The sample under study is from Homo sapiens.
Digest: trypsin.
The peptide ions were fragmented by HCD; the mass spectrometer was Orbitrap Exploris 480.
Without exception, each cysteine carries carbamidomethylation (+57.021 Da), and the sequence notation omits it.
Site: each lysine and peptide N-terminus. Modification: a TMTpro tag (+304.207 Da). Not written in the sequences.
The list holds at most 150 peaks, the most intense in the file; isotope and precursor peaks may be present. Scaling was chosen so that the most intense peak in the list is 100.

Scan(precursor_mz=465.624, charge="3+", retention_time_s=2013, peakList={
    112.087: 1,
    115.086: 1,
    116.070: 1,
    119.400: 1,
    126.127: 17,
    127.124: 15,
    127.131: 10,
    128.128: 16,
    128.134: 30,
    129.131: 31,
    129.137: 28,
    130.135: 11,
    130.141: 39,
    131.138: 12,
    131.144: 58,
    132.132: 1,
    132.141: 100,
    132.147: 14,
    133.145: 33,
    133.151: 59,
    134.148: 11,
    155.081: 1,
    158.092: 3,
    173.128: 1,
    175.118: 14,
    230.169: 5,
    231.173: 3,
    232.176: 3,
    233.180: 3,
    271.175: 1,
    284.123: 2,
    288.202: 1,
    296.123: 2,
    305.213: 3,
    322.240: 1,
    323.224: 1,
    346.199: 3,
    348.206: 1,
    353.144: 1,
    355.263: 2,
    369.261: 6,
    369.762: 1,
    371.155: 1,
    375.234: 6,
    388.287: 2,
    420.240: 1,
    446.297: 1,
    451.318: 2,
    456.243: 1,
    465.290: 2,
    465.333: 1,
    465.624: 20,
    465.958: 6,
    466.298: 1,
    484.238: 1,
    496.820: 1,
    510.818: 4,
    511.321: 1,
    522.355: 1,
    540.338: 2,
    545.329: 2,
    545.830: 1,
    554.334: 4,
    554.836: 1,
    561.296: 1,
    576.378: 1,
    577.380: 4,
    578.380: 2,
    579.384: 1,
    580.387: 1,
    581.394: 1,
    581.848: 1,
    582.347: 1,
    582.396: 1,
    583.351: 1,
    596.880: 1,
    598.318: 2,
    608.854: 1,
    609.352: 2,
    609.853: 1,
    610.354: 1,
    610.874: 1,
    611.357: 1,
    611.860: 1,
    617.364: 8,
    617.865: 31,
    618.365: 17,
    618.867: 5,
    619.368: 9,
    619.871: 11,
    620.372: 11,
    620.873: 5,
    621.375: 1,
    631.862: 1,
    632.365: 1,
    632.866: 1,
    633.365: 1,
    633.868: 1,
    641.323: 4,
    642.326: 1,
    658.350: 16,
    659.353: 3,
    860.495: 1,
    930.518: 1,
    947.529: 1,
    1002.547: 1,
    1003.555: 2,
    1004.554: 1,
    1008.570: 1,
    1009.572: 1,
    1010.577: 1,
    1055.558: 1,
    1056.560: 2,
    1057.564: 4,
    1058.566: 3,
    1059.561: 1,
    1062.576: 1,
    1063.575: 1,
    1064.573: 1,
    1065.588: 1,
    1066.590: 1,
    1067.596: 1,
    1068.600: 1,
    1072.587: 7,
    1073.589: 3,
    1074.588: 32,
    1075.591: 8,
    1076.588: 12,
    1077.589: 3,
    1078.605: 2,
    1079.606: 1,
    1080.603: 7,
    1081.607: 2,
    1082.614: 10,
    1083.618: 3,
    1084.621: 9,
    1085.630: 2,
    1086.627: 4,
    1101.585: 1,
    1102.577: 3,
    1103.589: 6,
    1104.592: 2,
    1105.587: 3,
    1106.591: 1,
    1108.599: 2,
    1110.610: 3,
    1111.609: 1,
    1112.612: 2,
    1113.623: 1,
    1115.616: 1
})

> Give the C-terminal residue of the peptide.
That is arginine (R).

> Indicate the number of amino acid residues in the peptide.
Peptide length = 7 residues.

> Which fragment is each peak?
175.118 [y1 +R]; 288.202 [y2 +L]; 375.234 [y3 +S]; 561.296 [y5 +GE]; 658.350 [y6 +P]; 369.261 [b1++ +K]; 446.297 [b3++ +PG]; 510.818 [b4++ +E]; 554.334 [b5++ +S]; 610.874 [b6++ +L]; 158.092 [y1-NH3]; 271.175 [y2-NH3]; 641.323 [y6-NH3]; 545.329 [b5-H2O++]; 465.624 [parent+++]; 284.123 [int. PGE]; 371.155 [int. PGES]; 484.238 [int. PGESL]; 112.087 [imm(R-NH3)]; 305.213 [cleaved tag]; 126.127 [reporter ion]; 127.124 [reporter ion]; 127.131 [reporter ion]; 128.128 [reporter ion]; 128.134 [reporter ion]; 129.131 [reporter ion]; 129.137 [reporter ion]; 130.135 [reporter ion]; 130.141 [reporter ion]; 131.138 [reporter ion]; 131.144 [reporter ion]; 132.141 [reporter ion]; 132.147 [reporter ion]; 133.145 [reporter ion]; 133.151 [reporter ion]; 134.148 [reporter ion]; 369.762 [b1++ iso1]; 465.958 [parent+++ iso1]; 511.321 [b4++ iso1]; 545.830 [b5-H2O++ iso1]; 554.836 [b5++ iso1]; 642.326 [y6-NH3 iso1]; 659.353 [y6 iso1]

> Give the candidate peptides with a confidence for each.
- KPGESLR	99%

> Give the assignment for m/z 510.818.
m/z 510.818 is b4++: the first 4 residues (KPGE), charge 2+.